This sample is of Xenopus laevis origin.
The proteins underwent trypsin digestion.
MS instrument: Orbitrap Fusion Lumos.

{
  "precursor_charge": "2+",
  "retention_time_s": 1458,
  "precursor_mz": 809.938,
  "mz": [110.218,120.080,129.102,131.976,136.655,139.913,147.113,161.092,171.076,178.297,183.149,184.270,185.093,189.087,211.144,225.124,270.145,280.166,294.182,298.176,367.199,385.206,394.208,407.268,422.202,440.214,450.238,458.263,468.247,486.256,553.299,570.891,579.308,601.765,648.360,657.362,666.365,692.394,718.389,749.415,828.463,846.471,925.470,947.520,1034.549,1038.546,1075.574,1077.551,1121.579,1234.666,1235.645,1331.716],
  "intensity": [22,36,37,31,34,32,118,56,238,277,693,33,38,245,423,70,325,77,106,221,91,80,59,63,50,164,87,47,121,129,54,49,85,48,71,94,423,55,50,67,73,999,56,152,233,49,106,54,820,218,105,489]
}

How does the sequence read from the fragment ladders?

Precursor m/z 809.938 at 2+ works out to 1617.861 Da neutral mass.

y ladder from the C-terminus, baseline water + proton = 19.018:
y1 147.113: +128.095 = K
y2 294.182: +147.069 = F
y3 407.268: +113.086 = L/I
y5 579.308: +172.040 = a gap (could be D + G, in either order)
y6 692.394: +113.086 = L/I
y7 749.415: +57.021 = G
y8 846.471: +97.056 = P
y9 947.520: +101.049 = T
y10 1034.549: +87.029 = S
y11 1121.579: +87.030 = S
y12 1234.666: +113.087 = L/I
y13 1331.716: +97.050 = P
Step from the last y ion to MH+: 287.15 = a gap (could be M + R, in either order)

b ions in order from the N-terminus, measured from a proton (1.007):
b2 189.087: +188.080 = a gap (could be G + M, or S + T, in either order)
b4 385.206: +196.119 = a gap (could be P + V, in either order)

Joining the ladders at b 189.087 and y 1331.716: 99.07 = V

The steps fix (188.080 Da)VPLSSTPGL(172.040 Da)LFK, where a mass stands for residues that they leave open. L is written for L/I.

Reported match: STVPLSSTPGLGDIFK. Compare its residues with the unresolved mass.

- ST: calculated 188.080, observed 188.080
- GD: calculated 172.048, observed 172.040
The whole peptide comes to 1617.861 Da, against 1617.861 measured.

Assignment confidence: secure
Ion assignments: 120.080 imm F, 129.102 y1-H2O, 147.113 y1, 161.092 a2, 171.076 b2-H2O, 183.149 int(PL-CO), 189.087 b2, 211.144 int(PL), 270.145 b3-H2O, 280.166 int(TVP-H2O), 294.182 y2, 298.176 int(TVP), 367.199 b4-H2O, 385.206 b4, 407.268 y3, 440.214 int(PGLGD), 486.256 int(PLSST), 553.299 int(PGLGDI), 579.308 y5, 657.362 y13-H2O++, 666.365 y13++, 692.394 y6, 749.415 y7, 828.463 y8-H2O, 846.471 y8, 947.520 y9, 1034.549 y10, 1121.579 y11, 1234.666 y12, 1331.716 y13